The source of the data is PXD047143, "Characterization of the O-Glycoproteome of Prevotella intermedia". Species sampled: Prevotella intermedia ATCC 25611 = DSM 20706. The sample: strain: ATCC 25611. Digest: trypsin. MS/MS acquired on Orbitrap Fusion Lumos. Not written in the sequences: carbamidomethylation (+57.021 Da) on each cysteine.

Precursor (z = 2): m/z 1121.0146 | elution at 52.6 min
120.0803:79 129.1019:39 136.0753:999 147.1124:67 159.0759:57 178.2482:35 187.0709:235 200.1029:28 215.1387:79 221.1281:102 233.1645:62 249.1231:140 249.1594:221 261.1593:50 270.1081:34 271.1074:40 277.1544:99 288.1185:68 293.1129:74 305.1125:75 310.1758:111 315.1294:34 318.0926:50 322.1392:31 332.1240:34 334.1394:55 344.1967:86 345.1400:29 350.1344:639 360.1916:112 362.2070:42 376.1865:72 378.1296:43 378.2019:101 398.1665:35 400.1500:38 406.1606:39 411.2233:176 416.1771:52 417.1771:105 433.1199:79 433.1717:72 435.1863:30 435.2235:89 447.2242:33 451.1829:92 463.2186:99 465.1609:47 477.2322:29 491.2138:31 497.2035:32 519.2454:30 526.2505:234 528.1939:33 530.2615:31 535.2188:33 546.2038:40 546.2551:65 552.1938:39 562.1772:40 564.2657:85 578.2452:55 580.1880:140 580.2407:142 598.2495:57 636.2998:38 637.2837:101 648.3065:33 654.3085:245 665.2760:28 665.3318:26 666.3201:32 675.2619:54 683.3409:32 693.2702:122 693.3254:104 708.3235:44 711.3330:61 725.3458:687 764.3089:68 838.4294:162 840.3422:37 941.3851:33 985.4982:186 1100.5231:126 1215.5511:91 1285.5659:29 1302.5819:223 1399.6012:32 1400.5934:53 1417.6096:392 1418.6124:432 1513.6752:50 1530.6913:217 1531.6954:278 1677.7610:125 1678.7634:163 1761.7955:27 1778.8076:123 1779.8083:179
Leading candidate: GEYITFIDSDDFIAQDTYK, probability 99%
Modified residues: none | Precursor mass error: -0.7 ppm | Explained intensity: 83% | Backbone bonds with an ion: 17 of 18 | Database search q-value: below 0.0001 | Observed mass: 2240.015 Da | Order taken from the database: G1-E2
Fragment annotation:
ion	m/z
y1 +K	147.1124
y2 +Y	310.1758
y3 +T	411.2233
y4 +D	526.2505
y5 +Q	654.3085
y6 +A	725.3458
y7 +I	838.4294
y8 +F	985.4982
y9 +D	1100.5231
y10 +D	1215.5511
y11 +S	1302.5819
y12 +D	1417.6096
y13 +I	1530.6913
y14 +F	1677.7610
y15 +T	1778.8076
b2 +GE	187.0709
b3 +Y	350.1344
b4 +I	463.2186
b5 +T	564.2657
b6 +F	711.3330
y1-18	129.1019
y5-18	636.2998
y5-17	637.2837
y6-17	708.3235
y11-17	1285.5659
y12-18	1399.6012
y12-17	1400.5934
y13-17	1513.6752
y15-17	1761.7955
b3-18	332.1240
b5-18	546.2551
b6-18	693.3254
a2	159.0759
a3	322.1392
a4	435.2235
a6	683.3409
int AQ	200.1029
int IT	215.1387
int TF-28	221.1281
int FI-28	233.1645
int TF	249.1231
int YI-28	249.1594
int FI	261.1593
int YI	277.1544
int EY	293.1129
int AQD	315.1294
int DSD	318.0926
int ITF-18	344.1967
int QDT	345.1400
int YIT-18	360.1916
int ITF	362.2070
int FID	376.1865
int DDF	378.1296
int YIT	378.2019
int AQDT	416.1771
int DSDD	433.1199
int DFIA	447.2242
int SDDF	465.1609
int TFID	477.2322
int DDFI	491.2138
imm(F)	120.0803
imm(Y)	136.0753
y12 13C	1418.6124
y13 13C	1531.6954
y14 13C	1678.7634
y15 13C	1779.8083